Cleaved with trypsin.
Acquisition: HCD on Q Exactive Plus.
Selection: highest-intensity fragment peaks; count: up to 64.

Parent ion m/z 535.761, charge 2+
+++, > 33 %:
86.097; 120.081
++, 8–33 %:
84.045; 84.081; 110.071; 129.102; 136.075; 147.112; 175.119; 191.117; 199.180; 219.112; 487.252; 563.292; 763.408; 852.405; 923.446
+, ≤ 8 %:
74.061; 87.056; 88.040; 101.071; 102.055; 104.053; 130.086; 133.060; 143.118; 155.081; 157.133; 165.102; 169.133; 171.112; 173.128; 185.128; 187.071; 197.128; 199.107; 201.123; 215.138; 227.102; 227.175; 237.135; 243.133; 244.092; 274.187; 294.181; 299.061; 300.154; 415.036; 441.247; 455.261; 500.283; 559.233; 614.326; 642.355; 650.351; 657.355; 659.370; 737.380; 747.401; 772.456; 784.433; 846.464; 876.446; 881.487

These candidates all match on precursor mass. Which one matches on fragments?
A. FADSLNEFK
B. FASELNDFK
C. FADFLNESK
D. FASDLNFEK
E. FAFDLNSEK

Answer: A

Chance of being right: 0.99
Peak annotations: immonium E-H2O (84.045), immonium K-NH3 (84.081), immonium L/I (86.097), immonium N (87.056), immonium D (88.040), immonium E (102.055), immonium F (120.081), y1-H2O (129.102), y1-NH3 (130.086), y1 (147.112), SL-CO internal (173.128), AD internal (187.071), a2 (191.117), SL internal (201.123), b2 (219.112), NE internal (244.092), y2 (294.181), y5 (650.351), y6 (737.380), y7 (852.405), y8 (923.446)